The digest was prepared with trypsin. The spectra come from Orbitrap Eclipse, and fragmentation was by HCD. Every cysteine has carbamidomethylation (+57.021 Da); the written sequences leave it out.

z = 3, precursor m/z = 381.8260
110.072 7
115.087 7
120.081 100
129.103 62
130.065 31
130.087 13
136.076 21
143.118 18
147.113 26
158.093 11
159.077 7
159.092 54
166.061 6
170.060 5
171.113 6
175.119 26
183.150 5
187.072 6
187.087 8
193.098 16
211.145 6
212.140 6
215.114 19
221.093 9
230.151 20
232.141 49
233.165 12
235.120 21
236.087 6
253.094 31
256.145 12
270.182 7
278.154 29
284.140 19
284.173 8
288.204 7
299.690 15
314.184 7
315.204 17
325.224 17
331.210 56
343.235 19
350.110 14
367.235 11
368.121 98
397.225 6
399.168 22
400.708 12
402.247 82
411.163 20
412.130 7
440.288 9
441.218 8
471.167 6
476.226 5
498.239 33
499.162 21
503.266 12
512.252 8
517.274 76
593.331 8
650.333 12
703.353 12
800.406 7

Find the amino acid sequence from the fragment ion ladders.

At charge 3+, a precursor m/z of 381.8260 gives a neutral mass of 1142.456 Da.

y ions read from the C-terminal end; the starting point is water plus a proton (19.018):
y1 147.113: +128.095 = K
y2 278.154: +131.041 = M
y3 441.218: +163.064 = Y
y4 498.239: +57.021 = G
From the end of the y ladder to the whole peptide (MH+): 645.22 = residues left unassigned

The b series goes from the N-terminus, and its starting value is a proton (1.007):
b2 253.094: +252.087 = a gap, perhaps D + H
b3 368.121: +115.027 = D
b4 499.162: +131.041 = M

b 499.162 plus y 498.239 differs from the neutral mass plus two protons by 147.07 = F

From these steps alone: [gap 252.087]DMFGYMK.

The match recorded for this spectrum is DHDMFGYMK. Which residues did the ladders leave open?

252.087 = DH (calculated 252.086)
Peptide mass: 1142.453 Da (calculated).

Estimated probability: 0.99
Explained peaks: [(110.072, "imm H"), (120.081, "imm F"), (129.103, "y1-H2O"), (130.087, "y1-NH3"), (136.076, "imm Y"), (147.113, "y1"), (253.094, "b2"), (278.154, "y2"), (350.110, "b3-H2O"), (368.121, "b3"), (441.218, "y3"), (471.167, "a4"), (498.239, "y4"), (499.162, "b4")]
Probably co-isolated: TKLPWDAVGR, 3+, precursor 381.55. Ions: y1 175.119, b2 230.151, y2 232.141, y3 331.210, b3 343.235, y4 402.247, b4 440.288, y5 517.274, y6 703.353, y7 800.406